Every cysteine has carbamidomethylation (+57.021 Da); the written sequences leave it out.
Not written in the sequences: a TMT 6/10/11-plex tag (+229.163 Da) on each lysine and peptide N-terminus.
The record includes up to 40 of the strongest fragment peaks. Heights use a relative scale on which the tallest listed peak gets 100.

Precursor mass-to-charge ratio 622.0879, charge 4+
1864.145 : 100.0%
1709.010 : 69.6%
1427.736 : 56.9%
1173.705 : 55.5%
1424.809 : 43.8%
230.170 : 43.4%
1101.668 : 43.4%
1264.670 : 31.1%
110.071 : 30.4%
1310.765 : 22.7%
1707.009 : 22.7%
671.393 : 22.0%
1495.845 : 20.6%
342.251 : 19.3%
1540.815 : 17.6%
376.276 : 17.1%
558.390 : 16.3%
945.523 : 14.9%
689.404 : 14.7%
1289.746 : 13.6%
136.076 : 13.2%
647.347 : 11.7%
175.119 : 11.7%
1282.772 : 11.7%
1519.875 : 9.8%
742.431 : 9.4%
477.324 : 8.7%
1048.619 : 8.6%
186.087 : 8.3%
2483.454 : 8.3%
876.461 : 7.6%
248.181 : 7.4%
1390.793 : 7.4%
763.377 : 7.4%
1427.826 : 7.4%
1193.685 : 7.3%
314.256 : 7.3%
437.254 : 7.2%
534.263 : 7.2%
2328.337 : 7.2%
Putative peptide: LSSATANALYSSNLRDDTK [0.90]
Mods: only the fixed ones
Theoretical neutral mass: 2484.3226 Da
Protein: Protein FAM83H (FAM83H, Q6ZRV2)
Location: 1023-1041
Taxon: Homo sapiens
Identified fragments:
1864.145 : 100.0% = ?
1709.010 : 69.6% = ?
1427.736 : 56.9% = y10
1173.705 : 55.5% = ?
1424.809 : 43.8% = ?
230.170 : 43.4% = whole tag
1101.668 : 43.4% = ?
1264.670 : 31.1% = y9
110.071 : 30.4% = ?
1310.765 : 22.7% = ?
1707.009 : 22.7% = ?
671.393 : 22.0% = b5-H2O
1495.845 : 20.6% = ?
342.251 : 19.3% = ?
1540.815 : 17.6% = y11
376.276 : 17.1% = y1
558.390 : 16.3% = ?
945.523 : 14.9% = b8
689.404 : 14.7% = b5
1289.746 : 13.6% = ?
136.076 : 13.2% = imm. Y
647.347 : 11.7% = ?
175.119 : 11.7% = ?
1282.772 : 11.7% = ?
1519.875 : 9.8% = ?
742.431 : 9.4% = b6-H2O
477.324 : 8.7% = y2
1048.619 : 8.6% = ?
186.087 : 8.3% = ?
2483.454 : 8.3% = ?
876.461 : 7.6% = ?
248.181 : 7.4% = ?
1390.793 : 7.4% = ?
763.377 : 7.4% = ?
1427.826 : 7.4% = ?
1193.685 : 7.3% = ?
314.256 : 7.3% = ?
437.254 : 7.2% = ?
534.263 : 7.2% = ?
2328.337 : 7.2% = ?

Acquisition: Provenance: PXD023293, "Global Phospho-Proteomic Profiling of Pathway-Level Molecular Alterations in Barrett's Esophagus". The sample analysed here came from Homo sapiens. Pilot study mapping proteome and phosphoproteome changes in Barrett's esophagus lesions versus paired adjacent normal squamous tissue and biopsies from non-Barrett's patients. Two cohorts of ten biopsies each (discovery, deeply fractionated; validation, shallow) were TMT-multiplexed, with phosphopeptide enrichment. The sample: material: esophageal biopsy; multiplexed: Barrett's esophagus, paired adjacent normal and non-Barrett's control biopsies. Protein digestion was performed with trypsin. Data acquired on Q Exactive HF-X. Note that fragments of known charge are reported as if singly charged.